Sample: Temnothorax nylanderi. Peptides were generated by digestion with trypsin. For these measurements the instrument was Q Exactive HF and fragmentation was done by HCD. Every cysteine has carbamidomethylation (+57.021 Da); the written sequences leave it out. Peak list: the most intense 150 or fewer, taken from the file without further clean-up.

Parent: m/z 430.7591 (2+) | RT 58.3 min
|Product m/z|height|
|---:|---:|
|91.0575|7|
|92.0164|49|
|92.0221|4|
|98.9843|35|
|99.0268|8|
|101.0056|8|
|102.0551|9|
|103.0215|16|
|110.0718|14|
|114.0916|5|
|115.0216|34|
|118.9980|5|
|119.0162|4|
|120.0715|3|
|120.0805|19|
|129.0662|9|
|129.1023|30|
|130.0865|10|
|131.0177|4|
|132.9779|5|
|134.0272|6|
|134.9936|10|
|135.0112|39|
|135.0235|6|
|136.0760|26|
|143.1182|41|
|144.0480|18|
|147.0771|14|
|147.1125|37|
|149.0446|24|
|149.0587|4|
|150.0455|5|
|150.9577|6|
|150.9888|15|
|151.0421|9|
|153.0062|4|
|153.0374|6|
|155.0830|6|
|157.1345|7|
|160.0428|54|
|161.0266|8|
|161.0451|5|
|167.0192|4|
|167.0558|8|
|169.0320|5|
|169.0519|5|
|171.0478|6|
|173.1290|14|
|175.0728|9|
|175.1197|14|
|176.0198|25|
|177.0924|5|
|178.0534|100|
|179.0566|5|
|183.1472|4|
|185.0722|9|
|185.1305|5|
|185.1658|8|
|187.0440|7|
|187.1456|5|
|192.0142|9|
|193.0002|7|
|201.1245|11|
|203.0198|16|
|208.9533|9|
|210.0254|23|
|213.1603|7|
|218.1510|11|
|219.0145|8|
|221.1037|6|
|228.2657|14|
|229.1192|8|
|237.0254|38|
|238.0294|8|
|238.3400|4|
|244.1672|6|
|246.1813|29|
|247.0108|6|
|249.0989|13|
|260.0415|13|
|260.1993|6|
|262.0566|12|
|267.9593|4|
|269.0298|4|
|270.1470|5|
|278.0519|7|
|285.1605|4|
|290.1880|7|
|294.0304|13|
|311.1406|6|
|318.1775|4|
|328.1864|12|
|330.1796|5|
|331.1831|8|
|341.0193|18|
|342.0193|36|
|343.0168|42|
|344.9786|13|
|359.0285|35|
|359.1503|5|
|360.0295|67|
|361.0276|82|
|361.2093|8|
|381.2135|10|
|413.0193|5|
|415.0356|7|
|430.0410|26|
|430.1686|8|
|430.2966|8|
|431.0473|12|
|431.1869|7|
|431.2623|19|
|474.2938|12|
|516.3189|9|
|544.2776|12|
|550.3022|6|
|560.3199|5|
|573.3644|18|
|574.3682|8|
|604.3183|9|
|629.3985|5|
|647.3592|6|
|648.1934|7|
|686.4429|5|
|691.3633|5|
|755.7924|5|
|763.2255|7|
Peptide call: SSIVLDVK [strong]
Modified residues: none | Molecular formula: C38H69N9O13 | Bonds covered: 6 of 7 | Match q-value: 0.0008 | Measured neutral mass: 859.504 Da | Order not fixed by the main ion series: none
Peak labels: y1-18 at 129.1023; y1-17 at 130.0865; a2 at 147.0771; y1 at 147.1125; b2 at 175.0728; y2 at 246.1813; b3-18 at 270.1470; y3 at 361.2093; y4 at 474.2938; y5 at 573.3644; y5 isotope at 574.3682; y6 at 686.4429